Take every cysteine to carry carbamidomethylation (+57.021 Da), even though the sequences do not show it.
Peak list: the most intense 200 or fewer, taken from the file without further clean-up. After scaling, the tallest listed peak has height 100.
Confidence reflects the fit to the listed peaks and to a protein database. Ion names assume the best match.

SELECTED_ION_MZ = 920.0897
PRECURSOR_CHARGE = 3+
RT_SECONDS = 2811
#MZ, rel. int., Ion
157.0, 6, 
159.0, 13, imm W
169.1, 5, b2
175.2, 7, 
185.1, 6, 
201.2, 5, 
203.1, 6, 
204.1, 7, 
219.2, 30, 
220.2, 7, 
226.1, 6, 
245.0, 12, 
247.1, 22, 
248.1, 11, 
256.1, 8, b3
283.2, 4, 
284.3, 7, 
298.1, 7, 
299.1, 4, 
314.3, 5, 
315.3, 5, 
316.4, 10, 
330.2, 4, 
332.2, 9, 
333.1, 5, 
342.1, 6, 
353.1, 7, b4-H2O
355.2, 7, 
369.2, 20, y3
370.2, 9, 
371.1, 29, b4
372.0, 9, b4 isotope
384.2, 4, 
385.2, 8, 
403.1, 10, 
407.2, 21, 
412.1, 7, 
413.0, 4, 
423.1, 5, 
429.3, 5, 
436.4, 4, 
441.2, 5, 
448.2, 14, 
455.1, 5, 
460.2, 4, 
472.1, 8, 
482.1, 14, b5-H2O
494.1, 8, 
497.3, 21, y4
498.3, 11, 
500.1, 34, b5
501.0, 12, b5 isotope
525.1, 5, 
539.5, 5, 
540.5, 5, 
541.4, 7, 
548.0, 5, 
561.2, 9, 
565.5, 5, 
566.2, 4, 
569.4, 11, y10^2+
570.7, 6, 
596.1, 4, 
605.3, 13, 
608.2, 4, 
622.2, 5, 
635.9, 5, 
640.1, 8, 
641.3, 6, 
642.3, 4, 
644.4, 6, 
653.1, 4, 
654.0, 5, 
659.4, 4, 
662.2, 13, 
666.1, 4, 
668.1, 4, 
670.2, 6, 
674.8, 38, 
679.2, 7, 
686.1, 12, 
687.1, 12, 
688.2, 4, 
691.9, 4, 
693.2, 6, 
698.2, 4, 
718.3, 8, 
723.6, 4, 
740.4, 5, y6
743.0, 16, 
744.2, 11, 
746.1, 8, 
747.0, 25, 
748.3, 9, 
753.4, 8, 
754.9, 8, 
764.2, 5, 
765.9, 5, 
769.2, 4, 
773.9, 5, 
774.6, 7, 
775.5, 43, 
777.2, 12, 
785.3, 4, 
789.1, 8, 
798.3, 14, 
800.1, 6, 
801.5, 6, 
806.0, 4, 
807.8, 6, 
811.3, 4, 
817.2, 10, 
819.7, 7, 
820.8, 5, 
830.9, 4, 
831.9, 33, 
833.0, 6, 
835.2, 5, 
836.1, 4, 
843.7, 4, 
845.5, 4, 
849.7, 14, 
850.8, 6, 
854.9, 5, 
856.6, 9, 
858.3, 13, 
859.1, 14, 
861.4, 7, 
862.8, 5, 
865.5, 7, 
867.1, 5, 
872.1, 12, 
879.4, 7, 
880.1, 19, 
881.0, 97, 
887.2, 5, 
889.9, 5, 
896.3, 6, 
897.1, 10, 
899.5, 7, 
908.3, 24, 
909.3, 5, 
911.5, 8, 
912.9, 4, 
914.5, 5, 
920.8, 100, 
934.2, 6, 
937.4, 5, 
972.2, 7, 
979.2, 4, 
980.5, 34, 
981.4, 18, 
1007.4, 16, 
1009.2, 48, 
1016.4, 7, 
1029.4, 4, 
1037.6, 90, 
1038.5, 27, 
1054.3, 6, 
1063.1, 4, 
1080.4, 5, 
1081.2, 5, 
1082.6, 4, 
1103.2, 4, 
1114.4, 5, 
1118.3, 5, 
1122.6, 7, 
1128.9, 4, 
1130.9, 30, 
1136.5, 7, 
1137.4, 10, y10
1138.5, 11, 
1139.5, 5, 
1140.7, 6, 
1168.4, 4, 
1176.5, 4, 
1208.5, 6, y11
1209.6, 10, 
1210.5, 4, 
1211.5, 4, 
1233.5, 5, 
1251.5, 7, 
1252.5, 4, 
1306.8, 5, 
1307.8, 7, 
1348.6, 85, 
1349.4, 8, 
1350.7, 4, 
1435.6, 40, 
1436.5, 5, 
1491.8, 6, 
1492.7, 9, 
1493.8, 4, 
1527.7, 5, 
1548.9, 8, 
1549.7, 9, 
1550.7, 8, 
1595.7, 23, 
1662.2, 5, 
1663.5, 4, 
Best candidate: (-17.03)-QGSDEWGGPAELGPGEAGPGWQDKPPR
Est. probability: 98%
Other possibilities: n/a
Modifications: cyclisation to pyroglutamate on the N-terminus | Chemical formula: C121H172N34O41 | Precursor mass error: +1.9 ppm | Share of listed intensity explained: 10% | Bond coverage: 9 of 26 | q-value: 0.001 | Protein match: Protein Smaug homolog 2 (SAMD4B, Q5PRF9) | Residues: 170-196 | Taxon: Homo sapiens | Order taken from the database: Q1-G2, W6-E16, G18-W21, Q22-D23, P25-R27

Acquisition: Organisms in this study: Homo sapiens and Human coronavirus OC43. Sample conditions: strain: HEK293; material: cells. Digestion of the proteins employed trypsin. Which instrument and fragmentation? Orbitrap Fusion Lumos and HCD. MS2 resolution: low (0.5 m/z tolerance).